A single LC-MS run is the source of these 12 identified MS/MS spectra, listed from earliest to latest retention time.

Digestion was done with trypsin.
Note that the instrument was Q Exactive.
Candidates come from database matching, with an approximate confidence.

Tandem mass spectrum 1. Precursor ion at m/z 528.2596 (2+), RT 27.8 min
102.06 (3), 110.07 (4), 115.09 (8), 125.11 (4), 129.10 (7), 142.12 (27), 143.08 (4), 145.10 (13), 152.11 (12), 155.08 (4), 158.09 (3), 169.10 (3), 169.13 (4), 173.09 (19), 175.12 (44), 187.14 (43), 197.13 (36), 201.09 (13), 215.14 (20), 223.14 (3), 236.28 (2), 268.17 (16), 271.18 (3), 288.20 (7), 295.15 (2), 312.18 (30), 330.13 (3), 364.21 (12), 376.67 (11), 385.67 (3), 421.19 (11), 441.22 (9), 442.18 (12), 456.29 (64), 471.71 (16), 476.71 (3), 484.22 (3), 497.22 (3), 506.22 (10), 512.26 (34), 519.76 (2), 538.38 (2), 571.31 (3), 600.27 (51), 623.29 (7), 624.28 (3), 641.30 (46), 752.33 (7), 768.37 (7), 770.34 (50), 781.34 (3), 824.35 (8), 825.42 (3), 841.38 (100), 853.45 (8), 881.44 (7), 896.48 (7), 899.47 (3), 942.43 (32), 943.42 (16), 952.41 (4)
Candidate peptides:
  LTAEEAEHR 0.99
Assignments: imm. E = 102.06 | imm. H = 110.07 | int TA-CO = 145.10 | int TA-H2O = 155.08 | y1-NH3 = 158.09 | int TA = 173.09 | y1 = 175.12 | a2 = 187.14 | b2-H2O = 197.13 | int AE = 201.09 | b2 = 215.14 | b3-H2O = 268.17 | y2-NH3 = 295.15 | y2 = 312.18 | int AEE = 330.13 | y6-H2O++ = 376.67 | y6++ = 385.67 | y7++ = 421.19 | y3 = 441.22 | y8++ = 471.71 | y4 = 512.26 | y5-H2O = 623.29 | y5 = 641.30 | y6-H2O = 752.33 | y6 = 770.34 | y7-NH3 = 824.35 | y7 = 841.38 | y8 = 942.43

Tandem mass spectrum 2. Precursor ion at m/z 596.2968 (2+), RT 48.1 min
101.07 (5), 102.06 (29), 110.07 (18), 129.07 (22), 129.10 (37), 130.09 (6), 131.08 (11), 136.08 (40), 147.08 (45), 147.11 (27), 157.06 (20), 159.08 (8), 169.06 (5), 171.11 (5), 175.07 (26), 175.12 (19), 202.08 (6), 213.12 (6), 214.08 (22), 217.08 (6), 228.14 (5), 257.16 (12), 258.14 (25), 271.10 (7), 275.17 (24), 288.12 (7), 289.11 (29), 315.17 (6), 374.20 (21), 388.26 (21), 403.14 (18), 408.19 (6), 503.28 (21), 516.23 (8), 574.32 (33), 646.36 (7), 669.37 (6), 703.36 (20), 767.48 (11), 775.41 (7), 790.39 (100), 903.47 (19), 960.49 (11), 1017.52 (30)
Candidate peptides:
  KEGSSEGEIAGK 0.99
Assignments: imm. E = 102.06 | y1-H2O = 129.10 | y1-NH3 = 130.09 | y1 = 147.11 | y3-H2O = 257.16 | b2 = 258.14 | y3 = 275.17 | b3 = 315.17 | y4 = 388.26 | int SEGE = 403.14 | y6 = 574.32 | y7 = 703.36 | y8 = 790.39

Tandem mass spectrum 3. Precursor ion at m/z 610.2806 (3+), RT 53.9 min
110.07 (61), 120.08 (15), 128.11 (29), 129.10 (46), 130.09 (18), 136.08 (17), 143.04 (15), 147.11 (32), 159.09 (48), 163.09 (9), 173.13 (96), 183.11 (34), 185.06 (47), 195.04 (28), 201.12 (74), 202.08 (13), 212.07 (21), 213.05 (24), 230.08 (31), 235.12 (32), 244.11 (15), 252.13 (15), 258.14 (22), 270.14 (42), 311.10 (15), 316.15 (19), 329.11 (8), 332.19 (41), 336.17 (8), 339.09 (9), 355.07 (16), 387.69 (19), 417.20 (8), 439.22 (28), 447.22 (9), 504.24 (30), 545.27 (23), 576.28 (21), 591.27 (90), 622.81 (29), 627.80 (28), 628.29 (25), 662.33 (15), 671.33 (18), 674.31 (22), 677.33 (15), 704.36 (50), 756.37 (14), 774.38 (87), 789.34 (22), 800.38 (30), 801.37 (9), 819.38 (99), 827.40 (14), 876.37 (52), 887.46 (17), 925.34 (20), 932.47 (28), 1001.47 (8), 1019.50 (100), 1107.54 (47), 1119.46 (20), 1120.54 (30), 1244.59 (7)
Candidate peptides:
  DNGSNPHGYLPTHYEK 0.99
Assignments: imm. H = 110.07 | y1-H2O = 129.10 | y1-NH3 = 130.09 | imm. Y = 136.08 | y1 = 147.11 | a2 = 202.08 | b2-H2O = 212.07 | b2-NH3 = 213.05 | b2 = 230.08 | y2-H2O = 258.14 | int PTH = 336.17 | y6++ = 387.69 | y3 = 439.22 | y9-H2O++ = 545.27 | y4 = 576.28 | y10++ = 622.81 | y11-H2O++ = 662.33 | y11++ = 671.33 | y5 = 677.33 | y6-H2O = 756.37 | y6 = 774.38 | y14++ = 800.38 | y7 = 887.46 | b9-NH3 = 925.34 | y9 = 1107.54 | y10 = 1244.59

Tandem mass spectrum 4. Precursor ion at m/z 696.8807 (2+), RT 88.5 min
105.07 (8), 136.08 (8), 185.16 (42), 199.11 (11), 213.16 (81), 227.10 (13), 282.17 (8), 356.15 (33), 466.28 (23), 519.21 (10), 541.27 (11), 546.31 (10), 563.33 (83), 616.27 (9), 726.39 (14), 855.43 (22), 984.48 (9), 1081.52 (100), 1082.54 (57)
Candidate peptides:
  VLVPEEYPPPPR 0.99
Assignments: imm. Y = 136.08 | a2 = 185.16 | int PE-CO = 199.11 | b2 = 213.16 | int PE = 227.10 | int PEE = 356.15 | y4 = 466.28 | int PEEY = 519.21 | y9++ = 541.27 | y5-NH3 = 546.31 | y5 = 563.33 | y6 = 726.39 | y7 = 855.43 | y8 = 984.48 | y9 = 1081.52

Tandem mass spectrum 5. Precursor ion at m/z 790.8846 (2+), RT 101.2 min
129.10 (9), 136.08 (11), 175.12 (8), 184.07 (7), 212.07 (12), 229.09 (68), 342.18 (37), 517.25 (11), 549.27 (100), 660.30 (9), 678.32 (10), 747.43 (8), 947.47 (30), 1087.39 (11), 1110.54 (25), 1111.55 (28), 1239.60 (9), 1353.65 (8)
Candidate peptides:
  NNLEYGVIEPAM(ox)SK 0.90
Assignments: y1-H2O = 129.10 | imm. Y = 136.08 | b2-NH3 = 212.07 | b2 = 229.09 | b3 = 342.18 | y5 = 549.27 | y6-H2O = 660.30 | y6 = 678.32 | y9 = 947.47 | y10 = 1110.54 | b10-H2O = 1111.55 | y11 = 1239.60

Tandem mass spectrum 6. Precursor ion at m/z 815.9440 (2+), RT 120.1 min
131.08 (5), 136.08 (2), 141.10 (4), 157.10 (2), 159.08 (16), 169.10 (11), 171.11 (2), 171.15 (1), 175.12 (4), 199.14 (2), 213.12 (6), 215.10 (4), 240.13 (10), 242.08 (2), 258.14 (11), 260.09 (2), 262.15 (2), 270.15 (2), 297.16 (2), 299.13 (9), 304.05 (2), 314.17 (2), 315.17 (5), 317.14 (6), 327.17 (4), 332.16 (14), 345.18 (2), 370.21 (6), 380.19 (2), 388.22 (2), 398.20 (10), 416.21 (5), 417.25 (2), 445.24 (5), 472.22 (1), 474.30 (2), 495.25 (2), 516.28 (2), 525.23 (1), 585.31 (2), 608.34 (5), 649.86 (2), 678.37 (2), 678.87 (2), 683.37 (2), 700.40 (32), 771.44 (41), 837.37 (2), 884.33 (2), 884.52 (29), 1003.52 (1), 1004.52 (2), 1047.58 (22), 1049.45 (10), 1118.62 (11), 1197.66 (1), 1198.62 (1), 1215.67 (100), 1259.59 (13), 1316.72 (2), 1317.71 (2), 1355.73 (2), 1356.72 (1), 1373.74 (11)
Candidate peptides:
  SAVGTPAYIAPEVLSR 0.99
Assignments: a2 = 131.08 | imm. Y = 136.08 | int PA-CO = 141.10 | int VG = 157.10 | b2 = 159.08 | int PA = 169.10 | int AV = 171.11 | y1 = 175.12 | b3-H2O = 240.13 | b3 = 258.14 | y2 = 262.15 | int TPA = 270.15 | b4-H2O = 297.16 | b4 = 315.17 | int GTPA = 327.17 | int PAY = 332.16 | a5 = 388.22 | b5-H2O = 398.20 | b5 = 416.21 | y4 = 474.30 | b6-H2O = 495.25 | int PAYIA = 516.28 | y11++ = 608.34 | y12-H2O++ = 649.86 | y13-H2O++ = 678.37 | y13-NH3++ = 678.87 | y6-NH3 = 683.37 | y6 = 700.40 | y7 = 771.44 | y8 = 884.52 | y9 = 1047.58 | y10 = 1118.62 | y11-H2O = 1197.66 | y11 = 1215.67 | y12 = 1316.72 | y12 M+1 = 1317.71 | y13-H2O = 1355.73 | y13-NH3 = 1356.72 | y13 = 1373.74

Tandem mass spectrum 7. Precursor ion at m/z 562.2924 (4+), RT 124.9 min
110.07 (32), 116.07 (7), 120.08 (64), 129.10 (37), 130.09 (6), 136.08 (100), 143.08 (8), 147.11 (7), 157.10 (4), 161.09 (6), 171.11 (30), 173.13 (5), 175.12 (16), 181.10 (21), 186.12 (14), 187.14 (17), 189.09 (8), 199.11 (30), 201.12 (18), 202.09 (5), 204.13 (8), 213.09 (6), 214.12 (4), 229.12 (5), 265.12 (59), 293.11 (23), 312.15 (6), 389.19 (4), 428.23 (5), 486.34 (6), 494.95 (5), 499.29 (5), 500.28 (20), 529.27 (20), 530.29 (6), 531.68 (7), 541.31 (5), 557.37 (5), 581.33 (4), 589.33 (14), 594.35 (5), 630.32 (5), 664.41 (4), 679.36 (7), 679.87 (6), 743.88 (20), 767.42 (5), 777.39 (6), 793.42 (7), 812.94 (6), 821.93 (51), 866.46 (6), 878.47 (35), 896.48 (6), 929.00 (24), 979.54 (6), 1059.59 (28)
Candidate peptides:
  YEPTIGVEVRPLDFTTSHGK 0.99
Assignments: imm. H = 110.07 | imm. F = 120.08 | y1-H2O = 129.10 | y1-NH3 = 130.09 | imm. Y = 136.08 | y1 = 147.11 | int GV = 157.10 | int TS-CO = 161.09 | int IG = 171.11 | int PT-H2O = 181.10 | y2-H2O = 186.12 | int TS = 189.09 | int PT = 199.11 | int VE-CO = 201.12 | y2 = 204.13 | int VE = 229.12 | a2 = 265.12 | b2 = 293.11 | y7++ = 389.19 | y4 = 428.23 | y5 = 529.27 | y6 = 630.32 | y12++ = 679.36 | y13++ = 743.88 | y7 = 777.39 | y14++ = 793.42 | y15-H2O++ = 812.94 | y15++ = 821.93 | y16++ = 878.47 | y17++ = 929.00

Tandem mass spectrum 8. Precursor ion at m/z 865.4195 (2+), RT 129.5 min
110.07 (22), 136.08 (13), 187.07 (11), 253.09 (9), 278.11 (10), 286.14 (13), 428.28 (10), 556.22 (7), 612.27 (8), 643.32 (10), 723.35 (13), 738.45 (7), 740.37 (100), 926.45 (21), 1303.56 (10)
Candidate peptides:
  DAVYNLQWPPNNGNK 0.90
Assignments: imm. Y = 136.08 | b2 = 187.07 | int YN = 278.11 | b3 = 286.14 | y6 = 643.32 | y7-NH3 = 723.35 | y7 = 740.37 | y8 = 926.45

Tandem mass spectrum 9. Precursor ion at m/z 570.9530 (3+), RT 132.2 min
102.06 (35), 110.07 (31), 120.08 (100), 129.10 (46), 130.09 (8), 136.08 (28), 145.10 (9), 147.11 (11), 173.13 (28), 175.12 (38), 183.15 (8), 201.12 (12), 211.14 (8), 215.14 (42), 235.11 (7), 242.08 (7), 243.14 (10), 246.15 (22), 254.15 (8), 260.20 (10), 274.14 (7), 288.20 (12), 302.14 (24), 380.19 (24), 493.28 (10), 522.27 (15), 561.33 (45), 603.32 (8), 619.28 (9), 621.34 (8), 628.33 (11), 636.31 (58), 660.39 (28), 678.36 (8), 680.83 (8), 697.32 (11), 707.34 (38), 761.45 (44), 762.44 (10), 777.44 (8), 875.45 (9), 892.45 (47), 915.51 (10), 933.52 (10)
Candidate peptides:
  LEDSGFETATVSDVLK 0.90
Assignments: imm. E = 102.06 | imm. F = 120.08 | y1-H2O = 129.10 | y1-NH3 = 130.09 | y1 = 147.11 | a2 = 215.14 | b2 = 243.14 | y2 = 260.20 | int TAT = 274.14 | int ETA = 302.14 | y5 = 561.33 | y6 = 660.39 | y7 = 761.45 | y9-H2O = 915.51 | y9 = 933.52

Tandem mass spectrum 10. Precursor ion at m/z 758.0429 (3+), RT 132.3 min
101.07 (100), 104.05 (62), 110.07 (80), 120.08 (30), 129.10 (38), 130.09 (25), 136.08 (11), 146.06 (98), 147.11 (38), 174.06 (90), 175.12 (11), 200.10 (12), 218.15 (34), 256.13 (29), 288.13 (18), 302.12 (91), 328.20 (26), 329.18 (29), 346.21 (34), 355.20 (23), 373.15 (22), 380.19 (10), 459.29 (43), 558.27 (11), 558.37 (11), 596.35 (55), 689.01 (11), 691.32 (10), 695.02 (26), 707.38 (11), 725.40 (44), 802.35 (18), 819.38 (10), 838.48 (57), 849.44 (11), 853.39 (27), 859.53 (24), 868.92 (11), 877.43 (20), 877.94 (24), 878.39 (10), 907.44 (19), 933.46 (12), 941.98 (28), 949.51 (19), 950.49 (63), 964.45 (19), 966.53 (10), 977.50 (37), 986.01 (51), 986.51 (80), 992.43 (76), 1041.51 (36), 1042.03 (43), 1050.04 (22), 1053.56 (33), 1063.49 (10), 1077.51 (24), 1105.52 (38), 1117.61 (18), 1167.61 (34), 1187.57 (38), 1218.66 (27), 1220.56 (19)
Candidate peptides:
  (ac)-MQASDRFNINSQLEHLQAK 0.99
Assignments: imm. Q = 101.07 | imm. M = 104.05 | imm. H = 110.07 | imm. F = 120.08 | y1-H2O = 129.10 | y1-NH3 = 130.09 | a1 = 146.06 | y1 = 147.11 | b1 = 174.06 | int QA = 200.10 | y2 = 218.15 | b2 = 302.12 | y3-H2O = 328.20 | y3-NH3 = 329.18 | y3 = 346.21 | b3 = 373.15 | int LEH = 380.19 | y4 = 459.29 | y5 = 596.35 | y6-H2O = 707.38 | y6 = 725.40 | y7 = 838.48 | b7 = 878.39 | y16-NH3++ = 941.98 | y8-NH3 = 949.51 | y16++ = 950.49 | y8 = 966.53 | y17-NH3++ = 977.50 | y17++ = 986.01 | y17++ M+1 = 986.51 | b8 = 992.43 | y18-NH3++ = 1041.51 | y18++ = 1050.04 | y9 = 1053.56 | y10 = 1167.61

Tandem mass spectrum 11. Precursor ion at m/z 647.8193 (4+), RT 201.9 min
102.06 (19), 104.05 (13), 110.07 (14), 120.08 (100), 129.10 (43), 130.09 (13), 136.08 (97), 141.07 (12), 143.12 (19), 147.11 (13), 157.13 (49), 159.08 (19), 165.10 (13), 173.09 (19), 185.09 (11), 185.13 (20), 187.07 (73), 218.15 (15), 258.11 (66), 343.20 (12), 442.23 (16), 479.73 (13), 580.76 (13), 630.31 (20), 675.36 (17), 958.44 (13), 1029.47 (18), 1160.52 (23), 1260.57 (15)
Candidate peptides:
  GEAIAIGIAEMTTAVMATC(cam)DHGAVAK 0.90
Assignments: imm. E = 102.06 | imm. M = 104.05 | imm. H = 110.07 | y1-H2O = 129.10 | y1-NH3 = 130.09 | y1 = 147.11 | int AI-CO = 157.13 | a2 = 159.08 | int TA = 173.09 | int AI = 185.13 | b2 = 187.07 | y2 = 218.15 | b3 = 258.11 | b5 = 442.23 | y9++ = 479.73 | y11++ = 580.76 | y12++ = 630.31 | y9 = 958.44 | y10 = 1029.47 | y11 = 1160.52

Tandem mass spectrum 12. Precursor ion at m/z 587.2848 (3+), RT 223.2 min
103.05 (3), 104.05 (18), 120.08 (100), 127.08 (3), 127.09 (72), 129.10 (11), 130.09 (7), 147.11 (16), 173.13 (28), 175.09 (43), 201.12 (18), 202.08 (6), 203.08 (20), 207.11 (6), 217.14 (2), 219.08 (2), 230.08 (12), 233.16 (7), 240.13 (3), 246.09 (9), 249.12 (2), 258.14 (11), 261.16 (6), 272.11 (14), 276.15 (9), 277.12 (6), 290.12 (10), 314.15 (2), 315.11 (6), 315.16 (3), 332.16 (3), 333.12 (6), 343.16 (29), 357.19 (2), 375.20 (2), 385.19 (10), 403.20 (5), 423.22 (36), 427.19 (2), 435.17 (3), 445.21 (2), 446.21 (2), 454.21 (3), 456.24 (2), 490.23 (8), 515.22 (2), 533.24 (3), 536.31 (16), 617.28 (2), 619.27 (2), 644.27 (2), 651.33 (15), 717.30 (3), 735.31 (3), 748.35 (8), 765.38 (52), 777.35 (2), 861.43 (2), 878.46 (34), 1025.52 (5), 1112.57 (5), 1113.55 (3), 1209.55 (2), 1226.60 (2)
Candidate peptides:
  AMSIMNSFINDIFEK 0.99
Assignments: imm. M = 104.05 | imm. F = 120.08 | y1-H2O = 129.10 | y1-NH3 = 130.09 | y1 = 147.11 | int SI-CO = 173.13 | a2 = 175.09 | int SI = 201.12 | int NS = 202.08 | b2 = 203.08 | int MS = 219.08 | int ND = 230.08 | int FI-CO = 233.16 | int MN = 246.09 | int FE-CO = 249.12 | y2-H2O = 258.14 | int FI = 261.16 | b3-H2O = 272.11 | y2 = 276.15 | int FE = 277.12 | b3 = 290.12 | int MSI-H2O = 314.15 | int MNS-H2O = 315.11 | int MSI = 332.16 | int MNS = 333.12 | int IND = 343.16 | a4 = 375.20 | b4-H2O = 385.19 | b4 = 403.20 | y3 = 423.22 | int INDI = 456.24 | int FIND = 490.23 | y4 = 536.31 | y5 = 651.33 | b7-H2O = 717.30 | b7 = 735.31 | y6-NH3 = 748.35 | y6 = 765.38 | y7-NH3 = 861.43 | y7 = 878.46 | y8 = 1025.52 | y9 = 1112.57 | y10 = 1226.60